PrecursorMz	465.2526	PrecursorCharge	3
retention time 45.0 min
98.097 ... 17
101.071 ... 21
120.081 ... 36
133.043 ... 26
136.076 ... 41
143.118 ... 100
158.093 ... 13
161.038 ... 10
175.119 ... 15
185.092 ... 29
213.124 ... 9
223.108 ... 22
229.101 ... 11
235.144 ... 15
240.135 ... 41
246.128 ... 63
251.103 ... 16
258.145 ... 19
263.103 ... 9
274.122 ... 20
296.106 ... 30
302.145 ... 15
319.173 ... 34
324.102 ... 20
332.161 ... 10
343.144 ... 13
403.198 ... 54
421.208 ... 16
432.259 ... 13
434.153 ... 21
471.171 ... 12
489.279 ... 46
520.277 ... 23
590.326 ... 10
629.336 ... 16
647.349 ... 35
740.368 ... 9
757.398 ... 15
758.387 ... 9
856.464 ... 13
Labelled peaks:
175.12: y1
319.17: y3
432.26: y4
489.28: y5
590.33: y6
647.35: y7
258.15: b2
421.21: b3
520.28: b4
158.09: y1-NH3
302.15: y3-NH3
629.34: y7-H2O
757.40: y8-H2O
758.39: y8-NH3
856.46: y9-H2O
240.14: b2-H2O
403.20: b3-H2O
143.12: a1
223.11: internal-SY-CO
251.10: internal-SY
101.07: imm(Q)
136.08: imm(Y)
First choice: [Carbamidomethyl]-ISYVVQGTGISGR - 75%; another sequence or form - 25%
Precursor neutral mass: 1392.736 Da

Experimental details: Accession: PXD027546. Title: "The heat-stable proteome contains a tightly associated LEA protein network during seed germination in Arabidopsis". The sample is from Arabidopsis thaliana. Conditions of this sample: strain: Col-0; genotype: wild type; extract: heat-stable protein fraction. Protease for the digest: trypsin. How were the spectra acquired? On Q Exactive HF, using HCD.